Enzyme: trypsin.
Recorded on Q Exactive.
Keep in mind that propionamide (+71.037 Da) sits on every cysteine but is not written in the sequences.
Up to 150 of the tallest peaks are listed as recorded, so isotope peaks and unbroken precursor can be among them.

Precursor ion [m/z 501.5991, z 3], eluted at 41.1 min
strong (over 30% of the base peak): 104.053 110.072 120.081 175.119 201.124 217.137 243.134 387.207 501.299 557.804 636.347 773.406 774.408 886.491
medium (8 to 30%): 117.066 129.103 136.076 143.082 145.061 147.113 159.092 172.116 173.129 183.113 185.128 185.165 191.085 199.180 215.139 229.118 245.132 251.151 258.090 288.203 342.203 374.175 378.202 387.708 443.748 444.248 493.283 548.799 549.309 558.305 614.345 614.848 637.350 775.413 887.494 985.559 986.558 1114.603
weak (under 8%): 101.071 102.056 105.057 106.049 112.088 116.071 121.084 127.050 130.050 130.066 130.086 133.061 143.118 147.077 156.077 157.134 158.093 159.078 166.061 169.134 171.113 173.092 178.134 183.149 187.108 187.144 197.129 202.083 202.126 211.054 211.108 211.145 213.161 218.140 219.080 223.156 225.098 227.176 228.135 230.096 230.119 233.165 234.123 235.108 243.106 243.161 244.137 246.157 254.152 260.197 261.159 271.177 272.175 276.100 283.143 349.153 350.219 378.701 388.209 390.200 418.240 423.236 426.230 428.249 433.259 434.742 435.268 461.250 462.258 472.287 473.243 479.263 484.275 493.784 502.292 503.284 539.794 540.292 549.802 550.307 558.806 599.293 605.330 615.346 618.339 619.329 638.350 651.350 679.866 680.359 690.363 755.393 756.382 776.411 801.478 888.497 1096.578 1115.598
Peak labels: y1 +R = 175.119, y2 +I = 288.203, y3 +F = 435.268, y5 +SN = 636.347, y6 +H = 773.406, y6^2 = 387.207, y7 +L = 886.491, y7^2 = 443.748, y8 +V = 985.559, y8^2 = 493.283, y9 +E = 1114.603, y9^2 = 557.804, y10^2 +I = 614.345, y11^2 +M = 679.866, b2 +GS = 145.061, b3 +M = 276.100, y1-17 = 158.093, y2-17 = 271.177, y5-18 = 618.339, y6-18 = 755.393, y6-17 = 756.382, y6-18^2 = 378.202, y7-18^2 = 434.742, y8-18^2 = 484.275, y9-18^2 = 548.799, b2-18 = 127.050, b3-18 = 258.090, a2 = 117.066, internal VL-28 = 185.165, internal SM-28 = 191.085, internal EV-28 = 201.124, internal SN = 202.083, internal EV-18 = 211.108, internal VL = 213.161, internal IE-28 = 215.139, internal MI-28 = 217.137, internal SM = 219.080, internal LH-28 = 223.156, internal HS = 225.098, internal EV = 229.118, internal FI-28 = 233.165, internal IE = 243.134, internal MI = 245.132, internal LH = 251.151, internal FI = 261.159, internal IEV = 342.203, internal SNF = 349.153, internal VLH = 350.219, internal MIE = 374.175, internal MIEV = 473.243, internal EVLH = 479.263, immonium E = 102.056, immonium M = 104.053, immonium H = 110.072, immonium R-17 = 112.088, immonium F = 120.081, immonium M+i = 105.057, immonium F+i = 121.084, internal EV-28+i = 202.126, internal MI-28+i = 218.140, internal EV+i = 230.119, internal IE+i = 244.137, y6-18^2+i = 378.701, y6^2+i = 387.708, y6^2+2i = 388.209, y7^2+i = 444.248, y8^2+i = 493.784, y9^2+i = 558.305, y9^2+2i = 558.806, y10^2+i = 614.848, y10^2+2i = 615.346, y5+i = 637.350, y5+2i = 638.350, y6+i = 774.408, y6+2i = 775.413, y6+3i = 776.411, y7+i = 887.494, y7+2i = 888.497, y8+i = 986.558, y9+i = 1115.598
Rank 1: GSMIEVLHSNFIR
Posterior probability: 99%
Not ruled out: nothing close
Modifications: none | Elemental formula: C66H107N19O19S | Calculated mass: 1501.7711 Da | Matched intensity: 78% | Residues the ladder does not order: G1-S2, S9-N10